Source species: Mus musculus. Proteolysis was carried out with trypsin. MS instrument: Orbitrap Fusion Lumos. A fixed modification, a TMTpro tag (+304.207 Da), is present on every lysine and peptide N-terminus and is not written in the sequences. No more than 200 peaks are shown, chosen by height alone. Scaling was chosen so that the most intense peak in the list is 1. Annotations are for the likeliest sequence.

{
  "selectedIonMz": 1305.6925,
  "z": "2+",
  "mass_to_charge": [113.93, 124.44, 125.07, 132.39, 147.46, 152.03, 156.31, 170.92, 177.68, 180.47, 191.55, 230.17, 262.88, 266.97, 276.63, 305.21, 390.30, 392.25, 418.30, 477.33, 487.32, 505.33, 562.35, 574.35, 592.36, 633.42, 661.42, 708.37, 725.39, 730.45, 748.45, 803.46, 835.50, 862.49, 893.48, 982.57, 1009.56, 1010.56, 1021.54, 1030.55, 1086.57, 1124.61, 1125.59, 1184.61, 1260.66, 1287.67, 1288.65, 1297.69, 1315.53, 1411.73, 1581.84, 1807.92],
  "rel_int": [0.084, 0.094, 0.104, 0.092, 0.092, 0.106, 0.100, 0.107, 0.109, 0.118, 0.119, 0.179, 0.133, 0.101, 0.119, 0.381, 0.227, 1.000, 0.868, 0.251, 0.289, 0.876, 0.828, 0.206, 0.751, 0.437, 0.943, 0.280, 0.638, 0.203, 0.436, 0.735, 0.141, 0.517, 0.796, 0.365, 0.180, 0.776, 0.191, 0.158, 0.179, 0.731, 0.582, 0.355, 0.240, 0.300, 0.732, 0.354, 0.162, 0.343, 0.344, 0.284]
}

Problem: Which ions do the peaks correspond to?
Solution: y7 (725.39), y9 (893.48), y10 (1021.54), y11 (1184.61), y12 (1297.69), y13 (1411.73), y15 (1581.84), y17 (1807.92), b1 (418.30), b2 (505.33), b3 (592.36), b5 (803.46), b8 (1086.57), y7-NH3 (708.37), b2-H2O (487.32), b3-H2O (574.35), a1 (390.30), a2 (477.33), whole tag (305.21)

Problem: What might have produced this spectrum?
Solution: LSSPNPEGINIYQPAPPTGPTR [very strong]

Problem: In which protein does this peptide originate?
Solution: F-box only protein 50 (Nccrp1, G3X9C2), residues 97 to 118.